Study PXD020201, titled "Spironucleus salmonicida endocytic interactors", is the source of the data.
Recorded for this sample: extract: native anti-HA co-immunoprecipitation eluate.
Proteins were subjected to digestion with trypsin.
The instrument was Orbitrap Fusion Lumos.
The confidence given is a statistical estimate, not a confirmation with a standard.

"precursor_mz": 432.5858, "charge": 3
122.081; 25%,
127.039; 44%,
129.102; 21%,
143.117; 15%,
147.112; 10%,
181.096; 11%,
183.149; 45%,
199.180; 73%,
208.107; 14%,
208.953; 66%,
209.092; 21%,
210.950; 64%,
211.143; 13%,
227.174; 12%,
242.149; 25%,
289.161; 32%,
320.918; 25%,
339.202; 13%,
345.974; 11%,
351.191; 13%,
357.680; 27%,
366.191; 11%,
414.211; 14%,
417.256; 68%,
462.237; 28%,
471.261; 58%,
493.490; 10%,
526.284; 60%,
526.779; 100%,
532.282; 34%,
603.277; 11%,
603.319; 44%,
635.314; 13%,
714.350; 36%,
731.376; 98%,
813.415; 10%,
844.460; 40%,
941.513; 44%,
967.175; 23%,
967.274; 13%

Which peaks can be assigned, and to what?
[(147.112, "y1"), (417.256, "y3"), (532.282, "y4"), (603.319, "y5"), (731.376, "y6"), (366.191, "y6++"), (844.460, "y7"), (941.513, "y8"), (471.261, "y8++"), (227.174, "b2"), (129.102, "y1-H2O"), (714.350, "y6-NH3"), (357.680, "y6-NH3++"), (526.284, "y9-H2O++"), (526.779, "y9-NH3++"), (199.180, "a2"), (183.149, "internal PI-CO"), (211.143, "internal PI"), (242.149, "internal LQ"), (339.202, "internal LQP")]

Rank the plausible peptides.
LLQPIQADNRK
Posterior probability: 0.99

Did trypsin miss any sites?
The missed-cleavage count is 1, with no cut after R10.